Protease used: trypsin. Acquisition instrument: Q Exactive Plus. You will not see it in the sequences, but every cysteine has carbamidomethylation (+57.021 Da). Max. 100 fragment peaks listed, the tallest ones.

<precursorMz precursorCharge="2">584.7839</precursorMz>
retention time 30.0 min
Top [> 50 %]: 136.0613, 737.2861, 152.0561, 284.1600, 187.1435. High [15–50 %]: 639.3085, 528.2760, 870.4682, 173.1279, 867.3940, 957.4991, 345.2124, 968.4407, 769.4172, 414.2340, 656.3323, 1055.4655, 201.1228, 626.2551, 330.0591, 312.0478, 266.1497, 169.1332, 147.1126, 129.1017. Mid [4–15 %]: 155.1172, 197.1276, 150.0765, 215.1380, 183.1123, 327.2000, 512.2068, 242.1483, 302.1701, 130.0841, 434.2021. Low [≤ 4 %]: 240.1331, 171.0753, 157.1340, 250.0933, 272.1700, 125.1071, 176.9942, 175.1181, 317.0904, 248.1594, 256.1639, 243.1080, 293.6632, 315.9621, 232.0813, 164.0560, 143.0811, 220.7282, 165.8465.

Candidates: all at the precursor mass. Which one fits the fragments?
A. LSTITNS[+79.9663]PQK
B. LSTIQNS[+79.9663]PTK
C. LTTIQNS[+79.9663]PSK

The answer is B, LSTIQNS[+79.9663]PTK. In terms of matched b and y ions, the counts are 7 for A, 11 for B and 3 for C.

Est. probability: 99%
Explained peaks:
y1-H2O	129.1017
y1-NH3	130.0841
y1	147.1126
a2	173.1279
b2-H2O	183.1123
internal-TI-CO	187.1435
internal-TI-H2O	197.1276
b2	201.1228
internal-TI	215.1380
internal-IQ	242.1483
internal-QN	243.1080
y2	248.1594
b3-H2O	284.1600
b3	302.1701
y3-H2O	327.2000
y3	345.2124
y4-H3PO4	414.2340
y7 2+	434.2021
y4	512.2068
y5-H3PO4	528.2760
y5	626.2551
y6-H3PO4	656.3323
y6-NH3	737.2861
y7-H3PO4	769.4172
y7	867.3940
y8-H3PO4	870.4682
y9-H3PO4	957.4991
y8	968.4407
y9	1055.4655